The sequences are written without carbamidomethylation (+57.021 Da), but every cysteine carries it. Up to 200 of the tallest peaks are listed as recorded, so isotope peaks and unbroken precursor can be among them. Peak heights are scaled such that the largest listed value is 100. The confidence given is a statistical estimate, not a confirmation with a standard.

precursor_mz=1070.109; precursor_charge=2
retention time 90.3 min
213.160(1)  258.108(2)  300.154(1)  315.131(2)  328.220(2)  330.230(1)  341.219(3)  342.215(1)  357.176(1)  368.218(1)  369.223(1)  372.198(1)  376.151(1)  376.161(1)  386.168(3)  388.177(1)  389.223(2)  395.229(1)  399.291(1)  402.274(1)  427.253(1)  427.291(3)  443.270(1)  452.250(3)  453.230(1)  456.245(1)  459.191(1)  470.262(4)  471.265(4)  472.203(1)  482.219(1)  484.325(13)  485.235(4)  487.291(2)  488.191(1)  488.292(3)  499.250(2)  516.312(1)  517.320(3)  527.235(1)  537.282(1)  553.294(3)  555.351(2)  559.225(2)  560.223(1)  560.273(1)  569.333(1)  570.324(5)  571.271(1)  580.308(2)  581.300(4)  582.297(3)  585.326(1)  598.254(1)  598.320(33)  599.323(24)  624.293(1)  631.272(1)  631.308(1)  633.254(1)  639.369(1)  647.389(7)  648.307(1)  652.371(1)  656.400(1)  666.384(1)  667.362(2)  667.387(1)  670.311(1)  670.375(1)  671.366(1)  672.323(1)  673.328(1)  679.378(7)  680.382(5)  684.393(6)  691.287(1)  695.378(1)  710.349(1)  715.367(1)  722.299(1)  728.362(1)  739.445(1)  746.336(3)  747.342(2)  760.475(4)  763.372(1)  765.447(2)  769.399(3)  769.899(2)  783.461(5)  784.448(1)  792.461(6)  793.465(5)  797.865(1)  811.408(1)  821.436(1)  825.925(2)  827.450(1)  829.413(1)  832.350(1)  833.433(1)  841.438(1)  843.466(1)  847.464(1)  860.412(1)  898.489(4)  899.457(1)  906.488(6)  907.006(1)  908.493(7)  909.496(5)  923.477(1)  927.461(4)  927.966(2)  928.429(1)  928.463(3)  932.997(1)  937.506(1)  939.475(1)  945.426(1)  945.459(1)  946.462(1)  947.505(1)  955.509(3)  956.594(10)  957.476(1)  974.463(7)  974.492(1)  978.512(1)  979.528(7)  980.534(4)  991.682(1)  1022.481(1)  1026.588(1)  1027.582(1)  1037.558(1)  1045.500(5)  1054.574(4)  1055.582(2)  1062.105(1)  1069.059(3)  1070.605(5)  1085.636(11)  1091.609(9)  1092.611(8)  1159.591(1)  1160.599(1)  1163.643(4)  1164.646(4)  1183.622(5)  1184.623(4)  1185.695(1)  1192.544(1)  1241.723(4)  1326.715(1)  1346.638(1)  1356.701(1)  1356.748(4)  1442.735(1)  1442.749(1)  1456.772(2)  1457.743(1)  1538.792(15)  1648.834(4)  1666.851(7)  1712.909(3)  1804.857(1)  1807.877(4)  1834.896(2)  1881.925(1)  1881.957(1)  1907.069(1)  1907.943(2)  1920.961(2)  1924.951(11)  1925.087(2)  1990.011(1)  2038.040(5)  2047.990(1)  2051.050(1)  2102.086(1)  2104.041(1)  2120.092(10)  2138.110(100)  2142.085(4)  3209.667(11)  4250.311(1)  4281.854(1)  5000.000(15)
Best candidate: TLIVQEVDGVEPVLYPVLR
Estimated confidence: 99%
PTMs: none | Formula: C99H163N23O29 | Intensity explained: 20% | Cleavages seen: 13 of 18 | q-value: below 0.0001 | Precursor neutral mass: 2138.203 Da | Residues whose order the peaks leave open: T1-L2, P12-V13, P16-R19
Assigned peaks: y4 at 484.325; y5 at 647.389; y6 at 760.475; y8 at 956.594; y9 at 1085.636; y11 at 1241.723; y12 at 1356.748; y15 at 1712.909; y17 at 1925.087; b3 at 328.220; b4 at 427.291; b5 at 555.351; b6 at 684.393; b7 at 783.461; b8 at 898.489; b9 at 955.509; b10 at 1054.574; b11 at 1183.622; y12-NH3^2 at 670.375; y17-H2O at 1907.069; b6-H2O at 666.384; b6-NH3 at 667.362; b7-H2O at 765.447; b9-H2O at 937.506; b10-NH3 at 1037.558; a6 at 656.400; a10 at 1026.588; int IVQ at 341.219; int VQE at 357.176; int VQEV at 456.245; int IVQE at 470.262; int QEVD at 472.203; b6-H2O isotope at 667.387; b10 isotope at 1055.582; b11 isotope at 1184.623

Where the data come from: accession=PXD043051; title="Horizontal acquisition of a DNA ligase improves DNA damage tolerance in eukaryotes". Source species: Adineta vaga. The digesting enzyme was trypsin. Note that the instrument was timsTOF Pro.